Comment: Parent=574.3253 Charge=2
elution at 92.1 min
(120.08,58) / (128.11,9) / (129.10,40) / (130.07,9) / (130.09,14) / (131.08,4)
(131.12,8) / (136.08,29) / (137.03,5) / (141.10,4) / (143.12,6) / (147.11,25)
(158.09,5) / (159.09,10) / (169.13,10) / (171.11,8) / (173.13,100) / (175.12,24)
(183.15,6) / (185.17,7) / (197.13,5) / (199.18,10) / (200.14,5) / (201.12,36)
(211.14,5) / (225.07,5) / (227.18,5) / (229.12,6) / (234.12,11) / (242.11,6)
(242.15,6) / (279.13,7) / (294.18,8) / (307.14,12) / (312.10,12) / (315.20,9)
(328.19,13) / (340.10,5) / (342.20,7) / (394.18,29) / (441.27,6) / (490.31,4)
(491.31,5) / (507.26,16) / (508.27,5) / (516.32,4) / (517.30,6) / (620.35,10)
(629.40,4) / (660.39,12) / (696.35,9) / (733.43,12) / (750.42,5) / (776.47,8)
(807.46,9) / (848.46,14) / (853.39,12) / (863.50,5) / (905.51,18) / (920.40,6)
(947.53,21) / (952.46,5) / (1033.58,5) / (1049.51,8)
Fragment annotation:
y1-H2O: 129.10
y1-NH3: 130.09
y1: 147.11
a2: 173.13
b2: 201.12
y2: 307.14
int. VDL: 328.19
int. DLL: 342.20
y3: 394.18
int. VDLL: 441.27
y4: 507.26
y5: 620.35
y6: 733.43
y7: 848.46
y8: 947.53
Proposed peptide: TVVDLLISC[Carbamidomethyl]K
Conf.: 99%
Modified residues: carbamidomethylation on C9; Molecular formula: C50H90N12O16S; Monoisotopic mass: 1146.6318 Da; Precursor mass error: +3.7 ppm; Observed mass: 1146.636 Da
Probably co-isolated: IQEFIELVR, charge 2, m/z 573.83; its peaks: y1 175.12, b2 242.15, y5 629.40, y6 776.47, y7 905.51, y8 1033.58

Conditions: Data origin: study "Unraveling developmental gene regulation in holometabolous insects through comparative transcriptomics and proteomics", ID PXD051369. Derived from Bombyx mori. Sample conditions: material: whole animal; time: pupa, day 3 post-pupation; stage: pupa. Cleavage enzyme: trypsin. MS2 spectra: HCD, acquired on Orbitrap Exploris 480.